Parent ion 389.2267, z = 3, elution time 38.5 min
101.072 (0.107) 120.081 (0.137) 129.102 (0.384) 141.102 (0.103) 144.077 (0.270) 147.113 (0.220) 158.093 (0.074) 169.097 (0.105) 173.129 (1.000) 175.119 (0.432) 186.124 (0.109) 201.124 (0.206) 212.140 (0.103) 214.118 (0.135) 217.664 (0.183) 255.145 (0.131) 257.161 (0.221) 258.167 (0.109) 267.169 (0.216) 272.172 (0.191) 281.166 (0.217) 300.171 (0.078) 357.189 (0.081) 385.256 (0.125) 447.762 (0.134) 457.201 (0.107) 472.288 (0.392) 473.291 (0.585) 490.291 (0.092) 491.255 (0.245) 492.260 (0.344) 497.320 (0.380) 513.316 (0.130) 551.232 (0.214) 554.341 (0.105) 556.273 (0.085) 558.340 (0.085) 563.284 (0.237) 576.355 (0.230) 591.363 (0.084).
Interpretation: (cam)-VGENVLPPKR 65%; another sequence or form 35%
Measured neutral mass: 1164.658 Da
Fragment matches: y1 (175.12), a1 (129.10), y4 (497.32), b2 (214.12), a2 (186.12), b4 (457.20), b5 (556.27), y1-17 (158.09)

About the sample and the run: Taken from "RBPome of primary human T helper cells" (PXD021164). The specimen is from Homo sapiens. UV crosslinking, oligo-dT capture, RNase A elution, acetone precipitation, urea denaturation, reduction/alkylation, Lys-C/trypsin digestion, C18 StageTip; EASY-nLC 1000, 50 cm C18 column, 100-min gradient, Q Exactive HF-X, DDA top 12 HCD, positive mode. Sample conditions: material: CD4+ T helper cells (TH0 culture); treatment: UV crosslinking; extract: oligo-dT RNA interactome capture eluate, RNase treated. Proteolytic enzyme: trypsin. Which fragmentation method? HCD.